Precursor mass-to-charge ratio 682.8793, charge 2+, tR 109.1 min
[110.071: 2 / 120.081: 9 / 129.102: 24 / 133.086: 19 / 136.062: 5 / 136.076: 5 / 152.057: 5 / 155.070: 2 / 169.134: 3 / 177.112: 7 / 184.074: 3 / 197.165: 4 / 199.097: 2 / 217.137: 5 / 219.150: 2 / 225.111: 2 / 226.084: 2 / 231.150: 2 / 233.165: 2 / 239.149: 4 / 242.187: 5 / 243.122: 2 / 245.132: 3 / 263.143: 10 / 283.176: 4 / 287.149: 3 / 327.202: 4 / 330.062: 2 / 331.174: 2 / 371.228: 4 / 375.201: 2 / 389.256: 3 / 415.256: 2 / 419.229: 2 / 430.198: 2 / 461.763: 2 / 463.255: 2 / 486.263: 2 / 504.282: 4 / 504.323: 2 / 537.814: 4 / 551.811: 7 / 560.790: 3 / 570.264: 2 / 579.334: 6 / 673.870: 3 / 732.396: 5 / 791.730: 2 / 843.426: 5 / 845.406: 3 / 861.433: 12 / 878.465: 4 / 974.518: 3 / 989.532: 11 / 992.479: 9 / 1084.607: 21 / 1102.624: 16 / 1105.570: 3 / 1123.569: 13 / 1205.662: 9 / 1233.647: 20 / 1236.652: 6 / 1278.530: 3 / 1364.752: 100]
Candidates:
#1 KLFDLDEKLML (confidence 0.99)
Monoisotopic mass: 1363.7421 Da
Error: +1.4 ppm
Matched intensity: 61%
Bonds covered: 9 of 10
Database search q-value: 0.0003
Protein: Protein SAAL1 (SAAL1, Q96ER3)
Position in protein: 209-219
Organism: Homo sapiens
Observed mass: 1363.744 Da
Stretches of unproven order: L5-D6
Peaks accounted for: 1364.752 precursor, 1084.607 b9-18, 1233.647 b10, 1102.624 b9, 1123.569 y9, 861.433 b7, 989.532 b8, 263.143 y2, 1205.662 a10, 120.081 F immonium, 551.811 b9^2, 1236.652 y10, 843.426 b7-18, 242.187 b2, 732.396 b6, 371.228 int EKL, 504.282 b4, 389.256 b3, 673.870 precursor-18^2, 245.132 y2-18, 1105.570 y9-18, 504.323 y4

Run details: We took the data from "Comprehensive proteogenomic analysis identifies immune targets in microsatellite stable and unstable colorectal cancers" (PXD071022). Sampled organism(s): Homo sapiens. Experimental condition: material: primary tumor tissue (rectum); clinical group: rectum adenocarcinoma; extract: HLA class I peptides (W6/32 immunoprecipitation). These are peptides measured without any protease digest. Spectra from Orbitrap Ascend.